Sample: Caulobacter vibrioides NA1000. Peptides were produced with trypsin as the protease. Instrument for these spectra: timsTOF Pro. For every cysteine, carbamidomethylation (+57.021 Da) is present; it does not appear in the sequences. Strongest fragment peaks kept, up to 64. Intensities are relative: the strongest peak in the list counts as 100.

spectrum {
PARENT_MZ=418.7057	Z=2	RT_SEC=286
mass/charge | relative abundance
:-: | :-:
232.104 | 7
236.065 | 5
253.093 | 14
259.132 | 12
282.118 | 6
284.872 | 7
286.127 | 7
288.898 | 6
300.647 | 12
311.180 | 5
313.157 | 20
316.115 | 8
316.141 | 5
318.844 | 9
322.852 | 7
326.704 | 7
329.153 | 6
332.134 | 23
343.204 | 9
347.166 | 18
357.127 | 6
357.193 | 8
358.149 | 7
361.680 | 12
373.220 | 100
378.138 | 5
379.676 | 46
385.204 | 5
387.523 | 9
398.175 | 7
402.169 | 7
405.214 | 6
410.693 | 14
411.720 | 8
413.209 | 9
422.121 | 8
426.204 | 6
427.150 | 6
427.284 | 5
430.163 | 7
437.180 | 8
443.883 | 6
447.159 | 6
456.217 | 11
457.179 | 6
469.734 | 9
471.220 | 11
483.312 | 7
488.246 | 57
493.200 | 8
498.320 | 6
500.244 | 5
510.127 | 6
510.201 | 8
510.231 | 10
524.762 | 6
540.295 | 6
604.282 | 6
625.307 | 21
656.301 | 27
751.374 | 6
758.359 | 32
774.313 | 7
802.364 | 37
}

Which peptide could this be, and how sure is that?
1) NPHDPTR - 0.95

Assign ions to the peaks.
373.220 → y(3)
488.246 → y(4)
332.134 → b(3)-NH3
625.307 → y(5)
313.157 → y(5)^2+
361.680 → y(6)^2+
471.220 → y(4)-NH3
447.159 → b(4)-NH3

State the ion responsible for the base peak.
m/z 373.220 is y(3): the last 3 residues (PTR), charge 1+.

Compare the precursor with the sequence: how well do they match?
The m/z should be 418.7041 in theory, so the error is +3.8 ppm.

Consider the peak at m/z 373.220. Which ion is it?
The peak at m/z 373.220 belongs to y(3), i.e. the last 3 residues (PTR), charge 1+.